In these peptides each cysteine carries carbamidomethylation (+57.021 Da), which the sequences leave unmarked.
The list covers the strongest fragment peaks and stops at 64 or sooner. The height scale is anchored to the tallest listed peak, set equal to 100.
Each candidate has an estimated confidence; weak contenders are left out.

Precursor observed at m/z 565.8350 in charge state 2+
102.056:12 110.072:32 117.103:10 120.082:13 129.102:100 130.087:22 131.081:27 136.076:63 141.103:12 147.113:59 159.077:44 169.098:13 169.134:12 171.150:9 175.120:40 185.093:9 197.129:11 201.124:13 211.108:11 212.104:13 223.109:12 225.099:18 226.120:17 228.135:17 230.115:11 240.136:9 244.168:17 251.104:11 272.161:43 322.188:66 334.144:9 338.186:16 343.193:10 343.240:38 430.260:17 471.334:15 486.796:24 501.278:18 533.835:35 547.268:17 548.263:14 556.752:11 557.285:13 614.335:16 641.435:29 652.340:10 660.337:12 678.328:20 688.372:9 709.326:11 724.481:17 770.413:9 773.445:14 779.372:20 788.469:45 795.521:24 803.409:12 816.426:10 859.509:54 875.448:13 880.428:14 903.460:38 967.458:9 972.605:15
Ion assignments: {"147.11": "y1 +K", "343.24": "y3 +PV", "471.33": "y4 +K", "641.44": "y6 +GL", "788.47": "y7 +M[Oxidation]", "859.51": "y8 +A", "430.26": "y8(2+)", "972.61": "y9 +L", "486.80": "y9(2+)", "159.08": "b2 +SA", "272.16": "b3 +L", "343.19": "b4 +A", "660.34": "b7 +M[Oxidation]GL", "129.10": "y1-18", "130.09": "y1-17", "770.41": "b8-18", "131.08": "a2", "244.17": "a3", "533.84": "precursor-64(2+)"}
Top candidate: SALAM[Oxidation]GLKPVK (99%)
Modified residues: oxidation on M5; Theoretical neutral mass: 1129.6529 Da; Matched intensity: 44%; Backbone bonds with an ion: 7 of 10; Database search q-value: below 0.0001; Observed mass: 1129.655 Da; Order not shown by the fragments: S1-A2, G6-L7, P9-V10

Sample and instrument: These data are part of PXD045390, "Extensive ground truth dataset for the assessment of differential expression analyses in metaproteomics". Digestion enzyme: trypsin. Fragmentation by HCD; spectra measured on Orbitrap Exploris 480.